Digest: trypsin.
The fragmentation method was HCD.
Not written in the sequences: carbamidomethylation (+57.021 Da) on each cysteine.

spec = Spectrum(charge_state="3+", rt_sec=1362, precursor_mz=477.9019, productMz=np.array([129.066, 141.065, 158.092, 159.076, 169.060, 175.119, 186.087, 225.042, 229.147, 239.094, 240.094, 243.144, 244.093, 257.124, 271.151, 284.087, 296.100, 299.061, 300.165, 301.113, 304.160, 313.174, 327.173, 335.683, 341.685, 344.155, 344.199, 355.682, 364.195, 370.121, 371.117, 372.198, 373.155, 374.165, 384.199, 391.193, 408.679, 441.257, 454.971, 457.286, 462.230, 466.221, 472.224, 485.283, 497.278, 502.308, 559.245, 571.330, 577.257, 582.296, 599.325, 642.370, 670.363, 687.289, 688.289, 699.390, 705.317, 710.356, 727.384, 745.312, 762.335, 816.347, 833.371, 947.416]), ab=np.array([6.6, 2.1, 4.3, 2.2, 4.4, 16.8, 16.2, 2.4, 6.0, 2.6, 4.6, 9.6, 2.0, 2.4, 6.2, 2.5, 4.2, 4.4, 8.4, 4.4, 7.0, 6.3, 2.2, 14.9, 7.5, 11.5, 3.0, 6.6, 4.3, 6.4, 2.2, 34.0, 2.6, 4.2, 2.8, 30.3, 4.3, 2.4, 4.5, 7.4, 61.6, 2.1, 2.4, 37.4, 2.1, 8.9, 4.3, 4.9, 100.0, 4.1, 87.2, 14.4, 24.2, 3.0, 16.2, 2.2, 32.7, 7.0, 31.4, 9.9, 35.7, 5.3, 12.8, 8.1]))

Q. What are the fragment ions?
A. y1 +R 175.119; y2 +E 304.160; y3 +S 391.193; y4 +A 462.230; y5 +D 577.257; y6 +Q 705.317; y7 +G 762.335; y8 +A 833.371; y9 +N 947.416; b2 +RN 271.151; b3 +T 372.198; b4 +L 485.283; b4^2+ 243.144; b5 +N 599.325; b5^2+ 300.165; b6 +A 670.363; b6^2+ 335.683; b7 +G 727.384; b7^2+ 364.195; y1-NH3 158.092; y3-NH3 374.165; y5-H2O 559.245; y6-NH3 688.289; y6-H2O^2+ 344.155; y7-NH3 745.312; y7-NH3^2+ 373.155; y8-NH3 816.347; y8-NH3^2+ 408.679; b5-NH3 582.296; b6-NH3^2+ 327.173; b7-NH3 710.356; b7-NH3^2+ 355.682; a3 344.199; a4 457.286; a5 571.330; a6 642.370; a7 699.390; p-NH3^3+ 472.224; internal AG 129.066; internal AS-H2O 141.065; internal AS 159.076; internal NA 186.087; internal QD 244.093; internal AGQ 257.124; internal GQD 301.113

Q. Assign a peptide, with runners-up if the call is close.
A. RNTLNAGQDASER
Posterior probability: 99%
Next best: -

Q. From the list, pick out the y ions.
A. y1, y2, y3, y4, y5, y6, y7, y8 and y9.